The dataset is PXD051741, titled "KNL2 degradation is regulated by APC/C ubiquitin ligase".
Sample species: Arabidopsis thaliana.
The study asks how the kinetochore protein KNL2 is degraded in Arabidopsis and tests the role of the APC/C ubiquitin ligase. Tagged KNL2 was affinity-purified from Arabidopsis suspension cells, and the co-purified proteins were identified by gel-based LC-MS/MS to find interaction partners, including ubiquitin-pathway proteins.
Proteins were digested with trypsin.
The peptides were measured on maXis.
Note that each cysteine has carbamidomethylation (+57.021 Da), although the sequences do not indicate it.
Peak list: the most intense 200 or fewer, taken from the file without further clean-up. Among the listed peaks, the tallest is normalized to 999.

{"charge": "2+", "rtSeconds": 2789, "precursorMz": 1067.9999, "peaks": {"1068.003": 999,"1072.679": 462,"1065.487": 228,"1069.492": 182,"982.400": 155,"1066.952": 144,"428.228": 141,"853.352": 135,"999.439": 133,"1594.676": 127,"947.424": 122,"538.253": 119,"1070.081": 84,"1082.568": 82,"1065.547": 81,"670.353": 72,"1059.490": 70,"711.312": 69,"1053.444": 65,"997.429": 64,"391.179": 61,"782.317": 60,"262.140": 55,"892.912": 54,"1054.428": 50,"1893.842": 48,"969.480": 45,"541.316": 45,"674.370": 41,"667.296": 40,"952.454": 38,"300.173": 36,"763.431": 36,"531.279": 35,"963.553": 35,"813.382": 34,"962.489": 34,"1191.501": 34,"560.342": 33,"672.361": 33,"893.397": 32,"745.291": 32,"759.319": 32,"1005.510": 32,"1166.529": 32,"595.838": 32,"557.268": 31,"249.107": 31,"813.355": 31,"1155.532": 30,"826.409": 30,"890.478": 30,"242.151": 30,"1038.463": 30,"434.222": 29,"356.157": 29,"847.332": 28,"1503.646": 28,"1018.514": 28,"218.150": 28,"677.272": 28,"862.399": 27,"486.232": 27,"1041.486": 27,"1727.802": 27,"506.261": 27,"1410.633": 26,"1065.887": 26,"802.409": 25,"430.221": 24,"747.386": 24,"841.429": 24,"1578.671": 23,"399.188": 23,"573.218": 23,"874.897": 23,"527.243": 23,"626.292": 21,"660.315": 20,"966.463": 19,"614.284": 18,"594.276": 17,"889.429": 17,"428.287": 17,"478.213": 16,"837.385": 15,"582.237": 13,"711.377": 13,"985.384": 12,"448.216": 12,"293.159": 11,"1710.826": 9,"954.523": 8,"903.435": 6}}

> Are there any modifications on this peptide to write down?
No modification to report.

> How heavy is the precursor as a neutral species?
Computed: 2133.985 Da. Method: (m/z − 1.00728) × 2.

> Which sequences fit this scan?
IQWLEGNQLAEADEFEDK [near certain, 99%]

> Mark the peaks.
262.140,y2
391.179,y3
538.253,y4
667.296,y5
782.317,y6
853.352,y7
982.400,y8
1053.444,y9
1166.529,y10
1594.676,y14
1893.842,y16
947.424,y16(2+)
242.151,b2
428.228,b3
541.316,b4
670.353,b5
841.429,b7
969.480,b8
1082.568,b9
952.454,b8-17
1065.547,b9-17
1727.802,b15-17
1059.490,precursor-17(2+)
1068.003,precursor(2+)
486.232,internal WLEG

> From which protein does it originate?
Heat shock 70 kDa protein 1 (HSP70-1, P22953), residues 584 to 601; it is shared, with other genes numbering 1.